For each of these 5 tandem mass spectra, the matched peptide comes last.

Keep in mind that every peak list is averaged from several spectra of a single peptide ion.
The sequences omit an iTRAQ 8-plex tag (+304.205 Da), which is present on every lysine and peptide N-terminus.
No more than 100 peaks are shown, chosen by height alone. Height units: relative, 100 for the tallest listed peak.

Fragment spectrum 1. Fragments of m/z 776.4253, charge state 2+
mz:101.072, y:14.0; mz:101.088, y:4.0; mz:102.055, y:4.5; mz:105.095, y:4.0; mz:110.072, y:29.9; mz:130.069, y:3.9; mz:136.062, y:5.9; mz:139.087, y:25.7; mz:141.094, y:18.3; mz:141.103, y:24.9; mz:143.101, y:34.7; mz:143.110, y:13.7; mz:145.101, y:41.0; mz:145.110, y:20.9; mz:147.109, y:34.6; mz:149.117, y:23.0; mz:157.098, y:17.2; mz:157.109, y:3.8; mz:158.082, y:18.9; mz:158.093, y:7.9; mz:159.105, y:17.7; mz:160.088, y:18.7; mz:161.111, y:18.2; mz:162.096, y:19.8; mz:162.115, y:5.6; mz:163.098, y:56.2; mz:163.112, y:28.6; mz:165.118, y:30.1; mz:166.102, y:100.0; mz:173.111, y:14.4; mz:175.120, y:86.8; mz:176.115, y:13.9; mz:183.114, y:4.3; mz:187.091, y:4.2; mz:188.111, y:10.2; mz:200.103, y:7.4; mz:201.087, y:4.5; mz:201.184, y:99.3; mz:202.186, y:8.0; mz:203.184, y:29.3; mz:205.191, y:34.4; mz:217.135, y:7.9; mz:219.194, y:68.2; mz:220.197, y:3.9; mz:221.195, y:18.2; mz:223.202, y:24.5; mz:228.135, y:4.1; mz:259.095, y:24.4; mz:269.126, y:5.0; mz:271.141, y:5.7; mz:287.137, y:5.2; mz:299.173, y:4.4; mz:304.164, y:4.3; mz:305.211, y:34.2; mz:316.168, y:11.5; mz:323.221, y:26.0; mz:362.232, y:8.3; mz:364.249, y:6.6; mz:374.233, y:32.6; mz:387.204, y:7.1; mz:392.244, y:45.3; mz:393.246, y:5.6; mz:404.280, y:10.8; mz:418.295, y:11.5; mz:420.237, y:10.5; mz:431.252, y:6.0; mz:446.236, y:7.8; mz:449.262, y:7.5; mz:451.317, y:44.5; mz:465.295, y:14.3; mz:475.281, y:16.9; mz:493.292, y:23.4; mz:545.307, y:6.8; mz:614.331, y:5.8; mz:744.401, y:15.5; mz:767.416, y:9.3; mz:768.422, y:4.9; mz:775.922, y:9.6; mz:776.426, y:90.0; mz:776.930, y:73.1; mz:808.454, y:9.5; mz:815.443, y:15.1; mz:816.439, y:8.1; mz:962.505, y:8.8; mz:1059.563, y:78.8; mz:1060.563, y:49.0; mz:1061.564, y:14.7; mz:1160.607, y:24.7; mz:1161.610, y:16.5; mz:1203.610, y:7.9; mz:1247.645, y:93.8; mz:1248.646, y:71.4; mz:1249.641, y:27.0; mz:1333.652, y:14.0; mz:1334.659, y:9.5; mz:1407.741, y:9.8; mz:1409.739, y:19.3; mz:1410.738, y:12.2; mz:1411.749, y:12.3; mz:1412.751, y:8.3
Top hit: STPFAAQVAAER, near certain, 99%
Intensity explained: 33% | From protein: Small ribosomal subunit protein uS11 (rpsK, P0A7R9) | Residues: 58-69 | Order not shown by the fragments: A6-Q7
Matched peaks: 175.12 = y(1) | 304.16 = y(2) | 446.24 = y(4) | 545.31 = y(5) | 744.40 = y(7) | 815.44 = y(8) | 962.51 = y(9) | 1059.56 = y(10) | 1160.61 = y(11) | 392.24 = b(1) | 493.29 = b(2) | 808.45 = b(5) | 157.11 = y(1)-18 | 158.09 = y(1)-17 | 287.14 = y(2)-17 | 475.28 = b(2)-18 | 364.25 = a(1) | 465.30 = a(2) | 767.42 = p-18^2+ | 776.43 = p^2+ | 271.14 = int AAQ | 299.17 = int AQV | 316.17 = int PFA | 387.20 = int PFAA | 614.33 = int PFAAQV | 101.07 = imm Q | 102.06 = imm E | 305.21 = cleaved tag | 393.25 = b(1) isotope | 776.93 = p^2+ isotope | 816.44 = y(8) isotope | 1060.56 = y(10) isotope | 1061.56 = y(10) 2nd isotope | 1161.61 = y(11) isotope

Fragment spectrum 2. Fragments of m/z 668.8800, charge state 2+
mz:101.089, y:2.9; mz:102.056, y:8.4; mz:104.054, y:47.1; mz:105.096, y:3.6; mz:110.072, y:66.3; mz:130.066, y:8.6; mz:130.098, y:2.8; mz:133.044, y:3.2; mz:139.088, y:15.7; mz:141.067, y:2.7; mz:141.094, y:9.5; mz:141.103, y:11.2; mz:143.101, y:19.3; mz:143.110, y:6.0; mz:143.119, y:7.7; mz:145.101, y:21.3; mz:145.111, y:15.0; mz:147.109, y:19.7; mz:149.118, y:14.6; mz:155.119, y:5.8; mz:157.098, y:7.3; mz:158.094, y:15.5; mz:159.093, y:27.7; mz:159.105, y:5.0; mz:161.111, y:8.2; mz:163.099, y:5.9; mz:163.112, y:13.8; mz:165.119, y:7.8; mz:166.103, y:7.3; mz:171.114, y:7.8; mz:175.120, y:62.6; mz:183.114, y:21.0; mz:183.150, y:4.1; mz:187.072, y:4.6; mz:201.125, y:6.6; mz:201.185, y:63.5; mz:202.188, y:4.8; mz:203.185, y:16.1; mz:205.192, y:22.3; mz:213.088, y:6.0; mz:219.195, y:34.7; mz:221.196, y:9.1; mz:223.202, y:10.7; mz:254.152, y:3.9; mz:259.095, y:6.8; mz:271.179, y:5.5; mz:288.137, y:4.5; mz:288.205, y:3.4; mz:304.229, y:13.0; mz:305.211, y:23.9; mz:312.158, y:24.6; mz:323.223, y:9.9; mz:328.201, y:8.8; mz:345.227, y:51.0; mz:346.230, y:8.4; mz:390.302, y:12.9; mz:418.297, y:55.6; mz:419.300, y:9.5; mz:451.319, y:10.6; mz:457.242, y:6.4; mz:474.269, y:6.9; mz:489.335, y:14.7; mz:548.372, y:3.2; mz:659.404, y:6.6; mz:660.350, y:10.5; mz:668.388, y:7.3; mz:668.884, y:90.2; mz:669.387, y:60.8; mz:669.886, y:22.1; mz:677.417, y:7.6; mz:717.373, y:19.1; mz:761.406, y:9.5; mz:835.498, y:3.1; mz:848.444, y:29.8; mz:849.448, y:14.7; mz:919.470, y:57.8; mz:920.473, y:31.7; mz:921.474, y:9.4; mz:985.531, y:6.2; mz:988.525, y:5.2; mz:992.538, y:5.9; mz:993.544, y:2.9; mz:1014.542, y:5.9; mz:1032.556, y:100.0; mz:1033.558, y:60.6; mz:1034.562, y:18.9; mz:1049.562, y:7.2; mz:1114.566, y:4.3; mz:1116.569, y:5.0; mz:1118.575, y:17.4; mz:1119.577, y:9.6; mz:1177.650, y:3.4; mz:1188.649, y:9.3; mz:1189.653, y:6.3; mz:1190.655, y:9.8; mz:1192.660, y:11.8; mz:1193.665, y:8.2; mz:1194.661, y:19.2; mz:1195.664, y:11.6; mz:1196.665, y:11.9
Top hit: LASTWEGIR, near certain, 99%
Intensity explained: 39% | From protein: Transaldolase A (talA, P0A867) | Residues: 132-140 | Order not shown by the fragments: none
Matched peaks: 175.12 = y(1) | 288.21 = y(2) | 345.23 = y(3) | 474.27 = y(4) | 660.35 = y(5) | 761.41 = y(6) | 919.47 = y(8) | 418.30 = b(1) | 489.34 = b(2) | 677.42 = b(4) | 992.54 = b(6) | 1049.56 = b(7) | 158.09 = y(1)-17 | 271.18 = y(2)-17 | 328.20 = y(3)-17 | 457.24 = y(4)-17 | 659.40 = b(4)-18 | 390.30 = a(1) | 548.37 = a(3) | 668.88 = p^2+ | 102.06 = imm E | 159.09 = imm W | 305.21 = cleaved tag | 346.23 = y(3) isotope | 419.30 = b(1) isotope | 669.39 = p^2+ isotope | 669.89 = p^2+ 2nd isotope | 920.47 = y(8) isotope | 921.47 = y(8) 2nd isotope | 993.54 = b(6) isotope

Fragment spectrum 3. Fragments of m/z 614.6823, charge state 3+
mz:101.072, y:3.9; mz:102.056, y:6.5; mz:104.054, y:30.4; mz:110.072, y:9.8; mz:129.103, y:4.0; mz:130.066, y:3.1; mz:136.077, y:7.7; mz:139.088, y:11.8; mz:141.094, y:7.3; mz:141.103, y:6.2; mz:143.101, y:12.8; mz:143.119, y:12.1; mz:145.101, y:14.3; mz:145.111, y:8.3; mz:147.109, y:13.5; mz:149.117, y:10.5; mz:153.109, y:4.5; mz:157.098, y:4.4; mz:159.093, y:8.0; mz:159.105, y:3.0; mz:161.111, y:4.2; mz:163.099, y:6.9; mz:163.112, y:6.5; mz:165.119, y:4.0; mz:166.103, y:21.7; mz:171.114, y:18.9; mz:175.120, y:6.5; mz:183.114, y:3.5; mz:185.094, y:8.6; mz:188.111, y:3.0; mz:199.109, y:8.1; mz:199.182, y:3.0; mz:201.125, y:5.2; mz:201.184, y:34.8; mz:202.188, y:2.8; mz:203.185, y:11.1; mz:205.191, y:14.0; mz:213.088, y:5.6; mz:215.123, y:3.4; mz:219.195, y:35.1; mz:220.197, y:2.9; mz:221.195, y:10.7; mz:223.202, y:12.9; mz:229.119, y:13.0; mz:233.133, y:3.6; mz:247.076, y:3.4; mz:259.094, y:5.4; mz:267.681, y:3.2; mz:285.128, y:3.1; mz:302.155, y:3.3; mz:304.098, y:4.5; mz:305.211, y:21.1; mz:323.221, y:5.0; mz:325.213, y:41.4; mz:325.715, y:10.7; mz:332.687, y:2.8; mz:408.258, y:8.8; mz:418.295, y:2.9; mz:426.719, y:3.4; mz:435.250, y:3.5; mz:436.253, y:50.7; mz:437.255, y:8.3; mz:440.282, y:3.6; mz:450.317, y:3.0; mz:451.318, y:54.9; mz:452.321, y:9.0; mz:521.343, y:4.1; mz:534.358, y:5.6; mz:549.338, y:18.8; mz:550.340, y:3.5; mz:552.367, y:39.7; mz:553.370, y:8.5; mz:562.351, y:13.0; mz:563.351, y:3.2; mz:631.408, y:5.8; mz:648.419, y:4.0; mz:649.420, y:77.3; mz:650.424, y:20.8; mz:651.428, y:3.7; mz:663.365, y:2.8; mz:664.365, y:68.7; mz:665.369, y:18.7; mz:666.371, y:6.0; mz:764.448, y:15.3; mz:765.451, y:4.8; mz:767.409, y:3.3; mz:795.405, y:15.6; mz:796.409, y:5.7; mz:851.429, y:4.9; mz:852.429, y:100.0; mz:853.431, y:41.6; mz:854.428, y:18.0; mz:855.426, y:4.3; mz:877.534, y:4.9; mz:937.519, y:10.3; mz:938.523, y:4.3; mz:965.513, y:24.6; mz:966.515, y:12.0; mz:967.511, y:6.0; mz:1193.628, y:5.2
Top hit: MIDMGILDPTK, near certain, 99%
Intensity explained: 69% | From protein: Chaperonin GroEL (groEL, P0A6F5) | Residues: 488-498 | Order not shown by the fragments: none
Matched peaks: 451.32 = y(1) | 552.37 = y(2) | 649.42 = y(3) | 325.21 = y(3)^2+ | 764.45 = y(4) | 877.53 = y(5) | 436.25 = b(1) | 549.34 = b(2) | 664.37 = b(3) | 795.41 = b(4) | 852.43 = b(5) | 965.51 = b(6) | 1193.63 = b(8) | 534.36 = y(2)-18 | 267.68 = y(2)-18^2+ | 631.41 = y(3)-18 | 408.26 = a(1) | 521.34 = a(2) | 767.41 = a(4) | 937.52 = a(6) | 143.12 = int GI-28 | 171.11 = int GI | 185.09 = int DP-28 | 199.11 = int PT | 201.13 = int ID-28 | 213.09 = int DP | 229.12 = int ID | 247.08 = int DM | 302.16 = int MGI | 304.10 = int DMG | 104.05 = imm M | 305.21 = cleaved tag | 325.72 = y(3)^2+ isotope | 437.26 = b(1) isotope | 452.32 = y(1) isotope | 550.34 = b(2) isotope | 553.37 = y(2) isotope | 650.42 = y(3) isotope | 651.43 = y(3) 2nd isotope | 665.37 = b(3) isotope | 666.37 = b(3) 2nd isotope | 765.45 = y(4) isotope | 796.41 = b(4) isotope | 853.43 = b(5) isotope | 854.43 = b(5) 2nd isotope | 855.43 = b(5) 3rd isotope | 938.52 = a(6) isotope | 966.52 = b(6) isotope | 967.51 = b(6) 2nd isotope

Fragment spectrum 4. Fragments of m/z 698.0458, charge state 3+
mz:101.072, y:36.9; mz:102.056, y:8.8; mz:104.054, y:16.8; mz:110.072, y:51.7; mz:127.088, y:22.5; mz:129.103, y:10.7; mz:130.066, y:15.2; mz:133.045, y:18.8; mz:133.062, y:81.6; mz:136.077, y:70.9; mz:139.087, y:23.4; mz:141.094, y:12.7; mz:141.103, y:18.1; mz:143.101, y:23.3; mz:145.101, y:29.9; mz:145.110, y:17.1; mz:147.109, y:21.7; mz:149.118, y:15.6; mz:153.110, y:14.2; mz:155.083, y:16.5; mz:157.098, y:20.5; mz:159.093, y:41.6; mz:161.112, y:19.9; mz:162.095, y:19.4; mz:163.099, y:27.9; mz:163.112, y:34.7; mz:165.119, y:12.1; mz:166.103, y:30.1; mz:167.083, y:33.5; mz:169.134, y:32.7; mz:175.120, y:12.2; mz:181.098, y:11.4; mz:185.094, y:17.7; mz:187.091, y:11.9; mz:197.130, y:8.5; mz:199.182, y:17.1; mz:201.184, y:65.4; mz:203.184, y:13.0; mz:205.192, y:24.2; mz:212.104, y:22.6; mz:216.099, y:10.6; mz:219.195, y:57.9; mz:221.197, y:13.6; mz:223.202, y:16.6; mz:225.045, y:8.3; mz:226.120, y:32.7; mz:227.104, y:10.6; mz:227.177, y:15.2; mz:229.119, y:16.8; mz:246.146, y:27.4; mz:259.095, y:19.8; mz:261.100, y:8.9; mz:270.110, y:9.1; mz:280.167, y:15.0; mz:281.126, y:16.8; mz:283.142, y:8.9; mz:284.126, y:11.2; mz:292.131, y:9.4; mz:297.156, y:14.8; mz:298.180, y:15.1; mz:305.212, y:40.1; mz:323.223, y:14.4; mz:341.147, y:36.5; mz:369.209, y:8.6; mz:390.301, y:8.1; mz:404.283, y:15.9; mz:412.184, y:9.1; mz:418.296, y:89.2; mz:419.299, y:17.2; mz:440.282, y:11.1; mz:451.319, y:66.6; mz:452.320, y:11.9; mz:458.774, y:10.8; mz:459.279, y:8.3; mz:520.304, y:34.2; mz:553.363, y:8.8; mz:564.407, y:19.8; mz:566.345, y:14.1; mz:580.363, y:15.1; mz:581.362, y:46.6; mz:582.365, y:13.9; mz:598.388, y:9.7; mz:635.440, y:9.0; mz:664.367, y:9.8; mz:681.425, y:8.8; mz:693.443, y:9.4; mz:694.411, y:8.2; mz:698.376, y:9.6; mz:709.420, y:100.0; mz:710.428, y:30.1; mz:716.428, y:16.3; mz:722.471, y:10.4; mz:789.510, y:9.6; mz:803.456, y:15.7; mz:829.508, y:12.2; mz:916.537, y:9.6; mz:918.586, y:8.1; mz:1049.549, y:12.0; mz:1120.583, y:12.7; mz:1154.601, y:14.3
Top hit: LYQPQDATTNPSLILN, very likely, 90%
Intensity explained: 33% | From protein: Transaldolase B (talB, P0A870) | Residues: 26-41 | Order not shown by the fragments: P4-D6, T8-I14
Matched peaks: 133.06 = y(1) | 246.15 = y(2) | 418.30 = b(1) | 581.36 = b(2) | 709.42 = b(3) | 1049.55 = b(6) | 1120.58 = b(7) | 229.12 = y(2)-17 | 916.54 = b(5)-18 | 390.30 = a(1) | 553.36 = a(2) | 681.43 = a(3) | 280.17 = int PSL-18 | 298.18 = int PSL | 341.15 = int PQD | 412.18 = int PQDA | 101.07 = imm Q | 136.08 = imm Y | 305.21 = cleaved tag | 419.30 = b(1) isotope | 582.37 = b(2) isotope | 710.43 = b(3) isotope

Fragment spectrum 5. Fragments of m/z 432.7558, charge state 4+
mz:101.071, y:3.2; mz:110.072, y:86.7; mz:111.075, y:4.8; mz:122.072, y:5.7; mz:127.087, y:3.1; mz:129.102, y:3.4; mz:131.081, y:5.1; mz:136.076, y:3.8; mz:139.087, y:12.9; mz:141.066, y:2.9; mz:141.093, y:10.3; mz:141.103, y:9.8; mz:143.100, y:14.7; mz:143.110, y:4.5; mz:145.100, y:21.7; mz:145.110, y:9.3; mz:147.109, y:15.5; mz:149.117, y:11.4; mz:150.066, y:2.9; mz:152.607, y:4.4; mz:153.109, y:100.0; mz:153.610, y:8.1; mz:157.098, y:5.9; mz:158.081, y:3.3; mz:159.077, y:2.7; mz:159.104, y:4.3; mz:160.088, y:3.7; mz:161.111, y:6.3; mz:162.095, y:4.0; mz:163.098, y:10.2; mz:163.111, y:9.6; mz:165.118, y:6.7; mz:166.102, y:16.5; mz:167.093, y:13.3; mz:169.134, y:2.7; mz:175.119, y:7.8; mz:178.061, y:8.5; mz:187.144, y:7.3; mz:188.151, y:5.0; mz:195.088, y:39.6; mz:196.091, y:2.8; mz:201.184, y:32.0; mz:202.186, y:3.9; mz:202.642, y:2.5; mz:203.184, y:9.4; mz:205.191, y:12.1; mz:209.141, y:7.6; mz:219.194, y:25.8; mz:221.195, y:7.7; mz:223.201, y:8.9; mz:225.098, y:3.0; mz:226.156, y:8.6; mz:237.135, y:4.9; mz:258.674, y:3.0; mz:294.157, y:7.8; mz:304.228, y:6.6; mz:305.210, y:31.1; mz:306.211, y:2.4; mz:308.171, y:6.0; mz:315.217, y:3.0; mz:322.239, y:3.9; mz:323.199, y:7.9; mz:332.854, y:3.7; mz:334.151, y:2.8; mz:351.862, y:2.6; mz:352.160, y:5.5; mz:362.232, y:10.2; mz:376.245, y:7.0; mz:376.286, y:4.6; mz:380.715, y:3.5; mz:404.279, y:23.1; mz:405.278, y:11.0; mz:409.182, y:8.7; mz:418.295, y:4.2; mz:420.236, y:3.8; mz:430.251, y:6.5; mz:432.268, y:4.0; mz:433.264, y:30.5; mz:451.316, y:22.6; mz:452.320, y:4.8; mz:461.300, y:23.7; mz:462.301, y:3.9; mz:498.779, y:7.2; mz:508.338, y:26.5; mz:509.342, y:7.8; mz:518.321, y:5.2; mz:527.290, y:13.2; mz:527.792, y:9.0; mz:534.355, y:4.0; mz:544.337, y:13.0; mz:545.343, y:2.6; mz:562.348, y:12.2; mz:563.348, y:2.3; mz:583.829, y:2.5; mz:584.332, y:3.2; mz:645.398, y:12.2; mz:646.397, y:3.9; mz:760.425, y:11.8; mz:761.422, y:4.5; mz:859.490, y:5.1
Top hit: VGTIGHVDHGK, near certain, 99%
Intensity explained: 40% | Order not shown by the fragments: none
Matched peaks: 451.32 = y(1) | 508.34 = y(2) | 645.40 = y(3) | 323.20 = y(3)^2+ | 760.43 = y(4) | 380.72 = y(4)^2+ | 859.49 = y(5) | 430.25 = y(5)^2+ | 498.78 = y(6)^2+ | 332.85 = y(6)^3+ | 527.29 = y(7)^2+ | 351.86 = y(7)^3+ | 583.83 = y(8)^2+ | 404.28 = b(1) | 461.30 = b(2) | 562.35 = b(3) | 544.34 = b(3)-18 | 376.29 = a(1) | 534.36 = a(3) | 294.16 = int GHV | 308.17 = int IGH | 352.16 = int HVD | 409.18 = int GHVD | 110.07 = imm H | 305.21 = cleaved tag | 111.08 = imm H isotope | 306.21 = cleaved tag isotope | 405.28 = b(1) isotope | 452.32 = y(1) isotope | 462.30 = b(2) isotope | 509.34 = y(2) isotope | 527.79 = y(7)^2+ isotope | 545.34 = b(3)-18 isotope | 563.35 = b(3) isotope | 584.33 = y(8)^2+ isotope | 646.40 = y(3) isotope | 761.42 = y(4) isotope

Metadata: The sample under study is from Escherichia coli. These are HCD spectra.